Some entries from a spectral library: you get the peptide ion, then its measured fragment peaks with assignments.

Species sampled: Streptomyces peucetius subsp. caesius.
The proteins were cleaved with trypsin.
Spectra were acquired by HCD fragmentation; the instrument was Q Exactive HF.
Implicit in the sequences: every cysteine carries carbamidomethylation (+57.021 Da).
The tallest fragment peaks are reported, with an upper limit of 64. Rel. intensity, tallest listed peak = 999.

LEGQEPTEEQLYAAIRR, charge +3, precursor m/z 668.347
162.20 56
169.06 114
175.12 272 y1
186.09 171 GQ internal
197.13 76
215.14 593 a2
219.15 64
243.13 291 b2
297.12 98 EGQ-H2O internal
301.52 186
315.13 110 EGQ internal
317.18 64
375.22 57
560.32 209 y9++
675.36 116 y11++
715.88 103
723.89 999 y12++
732.42 124 y6-NH3
772.15 62
779.40 88 y13-H2O++
788.40 151 y13++
788.91 175 y13++ M+1
844.43 70
880.95 777 y15++
945.47 143 y16++
945.96 159
1429.71 66
1716.84 66
1737.74 65
Conf.: 99%

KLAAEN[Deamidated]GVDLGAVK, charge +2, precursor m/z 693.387
104.05 76
110.07 159
115.09 70
120.08 76
129.10 663 y1-H2O
130.09 141 y1-NH3
136.08 95
147.11 213 y1
158.09 60
159.09 64
169.06 70
169.10 59
175.12 540
187.07 79
187.14 60
197.13 175
197.17 55
199.11 77
215.14 79
224.18 56 b2-H2O
230.08 58
244.13 100
246.18 64 y2
251.15 56
261.12 87
268.17 103
272.17 999
272.20 59
288.14 51
301.50 122
307.15 53
313.23 51 b3
322.19 60
324.15 88
333.19 108
341.11 59
357.21 58 y4-NH3
374.24 68 y4
392.16 52
417.20 65
470.25 147
487.33 131 y5
569.32 53
602.36 52 y6
636.83 66
674.30 61
675.39 79
677.31 167
685.37 66
722.31 56
758.45 101 y8
840.48 111
844.38 81
873.47 96 y9
899.46 90 b9
914.42 68
915.43 90
970.49 66
1002.53 105 y10
1028.51 67
1071.58 104
1073.54 73 y11
1140.60 59 b12
1144.59 207 y12
Conf.: 99%